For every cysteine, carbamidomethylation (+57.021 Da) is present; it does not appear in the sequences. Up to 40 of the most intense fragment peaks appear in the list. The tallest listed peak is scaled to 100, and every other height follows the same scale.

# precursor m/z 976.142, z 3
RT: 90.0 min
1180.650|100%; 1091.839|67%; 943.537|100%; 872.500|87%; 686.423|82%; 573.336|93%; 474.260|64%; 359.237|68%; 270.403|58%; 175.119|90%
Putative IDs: {"LAQAASLYQFQADANDM(ox)EAWLVDALR": 0.90}
PTMs: oxidation on M17
Elemental formula: C129H196N34O42S
Monoisotopic mass: 2925.3967 Da
Explained intensity: 64%
Source protein: Spectrin beta chain, non-erythrocytic 2 (SPTBN2, O15020)
Organism: Homo sapiens
Residues whose order the peaks leave open: L1-E18, V22-D23, A24-L25
Ion assignments:
1180.650|100% n/a; 1091.839|67% n/a; 943.537|100% y8; 872.500|87% y7; 686.423|82% y6; 573.336|93% y5; 474.260|64% n/a; 359.237|68% y3; 270.403|58% n/a; 175.119|90% y1

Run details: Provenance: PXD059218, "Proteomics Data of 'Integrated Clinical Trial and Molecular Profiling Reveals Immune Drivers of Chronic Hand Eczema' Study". Source organism: Homo sapiens. 4-mm lesional hand skin biopsies (or serum); trypsin digestion; label-free shotgun LC-MS/MS on an Orbitrap Exploris 480. Experimental condition: material: skin. Proteins were proteolysed with trypsin. Spectra were acquired by HCD fragmentation; the instrument was Orbitrap Exploris 480.